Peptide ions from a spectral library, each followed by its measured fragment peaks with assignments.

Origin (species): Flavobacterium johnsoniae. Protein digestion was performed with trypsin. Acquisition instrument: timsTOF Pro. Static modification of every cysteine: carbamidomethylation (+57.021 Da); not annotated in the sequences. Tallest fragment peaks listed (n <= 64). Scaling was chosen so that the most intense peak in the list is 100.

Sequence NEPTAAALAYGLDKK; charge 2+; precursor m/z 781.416
269.155	4	?
275.190	4	?
275.203	7	y2
282.176	2	?
300.118	4	?
316.130	4	?
341.143	2	b3
390.229	7	y3
413.136	3	?
414.193	4	?
424.188	4	b4-H2O
442.195	4	b4
457.201	4	?
460.193	4	?
483.223	5	?
497.222	6	?
503.318	6	y4
525.290	3	?
560.327	8	?
577.816	3	?
584.240	4	?
596.342	4	?
616.353	3	?
624.273	2	?
633.330	3	?
637.297	3	b7-H2O
648.338	5	?
650.864	5	y13-H2O^2
655.304	4	b7
659.900	5	?
661.695	1	?
662.005	2	?
705.396	4	y6-H2O
713.393	2	?
715.394	5	y14-H2O^2
723.366	3	?
723.401	22	y6
729.889	4	?
731.417	3	?
752.382	2	?
768.394	5	b8
772.508	1	?
775.398	1	?
783.528	2	?
783.665	3	?
794.436	8	y7
796.439	2	?
823.401	5	?
832.445	2	?
839.436	3	b9
849.486	4	?
907.529	10	y8
929.950	3	?
963.568	1	?
978.564	2	y9
1044.540	5	?
1049.583	4	y10
1050.625	3	?
1120.661	2	?
1123.663	3	?
1172.605	3	b12
1221.696	5	y12
1318.739	100	y13
1561.826	54	prec
How sure: 99%